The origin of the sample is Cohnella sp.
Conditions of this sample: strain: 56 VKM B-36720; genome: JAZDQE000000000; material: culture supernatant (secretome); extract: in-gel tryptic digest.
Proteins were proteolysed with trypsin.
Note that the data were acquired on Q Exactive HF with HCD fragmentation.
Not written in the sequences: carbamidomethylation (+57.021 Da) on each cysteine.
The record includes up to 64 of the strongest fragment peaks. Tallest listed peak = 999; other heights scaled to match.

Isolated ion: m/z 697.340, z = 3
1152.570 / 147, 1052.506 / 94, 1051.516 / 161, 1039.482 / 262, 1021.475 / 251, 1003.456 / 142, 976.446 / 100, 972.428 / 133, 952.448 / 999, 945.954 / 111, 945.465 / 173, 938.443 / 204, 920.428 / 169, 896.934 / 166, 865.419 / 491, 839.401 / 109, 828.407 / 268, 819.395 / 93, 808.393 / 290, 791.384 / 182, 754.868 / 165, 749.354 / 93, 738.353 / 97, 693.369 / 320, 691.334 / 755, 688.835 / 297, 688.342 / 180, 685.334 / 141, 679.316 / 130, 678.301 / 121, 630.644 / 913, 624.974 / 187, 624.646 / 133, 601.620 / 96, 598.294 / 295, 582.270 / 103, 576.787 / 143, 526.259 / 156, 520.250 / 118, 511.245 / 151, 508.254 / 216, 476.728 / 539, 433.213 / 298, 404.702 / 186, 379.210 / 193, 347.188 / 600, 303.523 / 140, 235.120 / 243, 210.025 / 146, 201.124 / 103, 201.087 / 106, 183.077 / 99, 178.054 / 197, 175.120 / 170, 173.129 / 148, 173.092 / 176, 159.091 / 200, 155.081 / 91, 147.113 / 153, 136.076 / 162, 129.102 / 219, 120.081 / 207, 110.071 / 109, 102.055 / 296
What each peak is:
| m/z | ion |
|---|---|
| 175.120 | y1 |
| 379.210 | y3 |
| 508.254 | y4 |
| 693.369 | y6 |
| 347.188 | y6++ |
| 808.393 | y7 |
| 404.702 | y7++ |
| 865.419 | y8 |
| 433.213 | y8++ |
| 952.448 | y9 |
| 476.728 | y9++ |
| 1051.516 | y10 |
| 526.259 | y10++ |
| 1152.570 | y11 |
| 576.787 | y11++ |
| 754.868 | y14++ |
| 828.407 | y15++ |
| 896.934 | y16++ |
| 598.294 | y16+++ |
| 945.465 | y17++ |
| 630.644 | y17+++ |
| 201.087 | b2 |
| 582.270 | b5 |
| 938.443 | b8 |
| 1039.482 | b9 |
| 520.250 | b9++ |
| 688.835 | y13-H2O++ |
| 819.395 | y15-H2O++ |
| 183.077 | b2-H2O |
| 678.301 | b6-H2O |
| 791.384 | b7-H2O |
| 920.428 | b8-H2O |
| 1021.475 | b9-H2O |
| 511.245 | b9-H2O++ |
| 102.055 | a1 |
| 173.092 | a2 |
| 691.334 | precursor-H2O+++ |
| 173.129 | int(TV-CO) |
| 201.124 | int(TV) |
| 235.120 | int(PH) |
| 738.353 | int(PHFNLE) |
| 110.071 | imm H |
| 120.081 | imm F |
Putative peptide: EAPHFNLETVSGDGKEFGR, probability 99%
Monoisotopic mass: 2088.9865 Da
Cleavages seen: 13 of 18
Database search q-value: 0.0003
Neutral mass: 2088.998 Da